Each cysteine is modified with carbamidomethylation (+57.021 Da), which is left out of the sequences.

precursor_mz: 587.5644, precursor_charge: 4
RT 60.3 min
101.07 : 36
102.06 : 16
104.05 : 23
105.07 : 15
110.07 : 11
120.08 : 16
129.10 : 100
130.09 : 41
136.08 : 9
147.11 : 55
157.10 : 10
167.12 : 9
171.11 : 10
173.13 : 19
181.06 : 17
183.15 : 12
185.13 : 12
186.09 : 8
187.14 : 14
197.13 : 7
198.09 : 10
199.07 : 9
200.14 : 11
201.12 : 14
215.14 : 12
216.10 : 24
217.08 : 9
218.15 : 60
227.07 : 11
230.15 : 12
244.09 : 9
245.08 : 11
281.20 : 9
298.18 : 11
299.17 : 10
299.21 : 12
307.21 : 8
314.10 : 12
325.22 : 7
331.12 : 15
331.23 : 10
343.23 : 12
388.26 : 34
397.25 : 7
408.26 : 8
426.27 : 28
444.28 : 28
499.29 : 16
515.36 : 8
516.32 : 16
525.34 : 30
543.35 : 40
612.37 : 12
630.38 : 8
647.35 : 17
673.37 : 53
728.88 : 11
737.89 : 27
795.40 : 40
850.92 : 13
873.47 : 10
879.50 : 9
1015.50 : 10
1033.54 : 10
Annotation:
147.11: y1
218.15: y2
331.23: y3
388.26: y4
516.32: y5
647.35: y6
1033.54: y10
673.37: y13++
737.89: y14++
795.40: y15++
230.15: b2
343.23: b3
444.28: b4
543.35: b5
630.38: b6
873.47: b8
129.10: y1-H2O
130.09: y1-NH3
200.14: y2-H2O
201.12: y2-NH3
499.29: y5-NH3
728.88: y14-H2O++
850.92: y16-NH3++
325.22: b3-H2O
426.27: b4-H2O
525.34: b5-H2O
612.37: b6-H2O
515.36: a5
157.10: internal GV
171.11: internal GL
185.13: internal LA
186.09: internal QG
187.14: internal TI-CO
197.13: internal TI-H2O
198.09: internal SQ-H2O
215.14: internal TI
216.10: internal SQ
217.08: internal DE-CO
227.07: internal DE-H2O
244.09: internal QD
245.08: internal DE
299.17: internal QGL
331.12: internal SQD
101.07: imm(Q)
102.06: imm(E)
104.05: imm(M)
First choice: KTITVSQDEGVRPSTTMQGLAK
Confidence in the match: near certain
Other possibilities: none in contention
Modified residues: none | Molecular formula: C98H171N29O35S | Cleavages seen: 15 of 21 | Neutral mass: 2346.228 Da

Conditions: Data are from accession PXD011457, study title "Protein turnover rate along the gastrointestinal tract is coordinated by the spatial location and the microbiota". The origin of the sample is Mus musculus. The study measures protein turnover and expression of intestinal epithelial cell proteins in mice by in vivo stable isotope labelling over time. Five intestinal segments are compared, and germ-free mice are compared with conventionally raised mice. Sample details: fraction: SAX fraction pH 11. Protein digestion was performed with trypsin. Frag. method: HCD.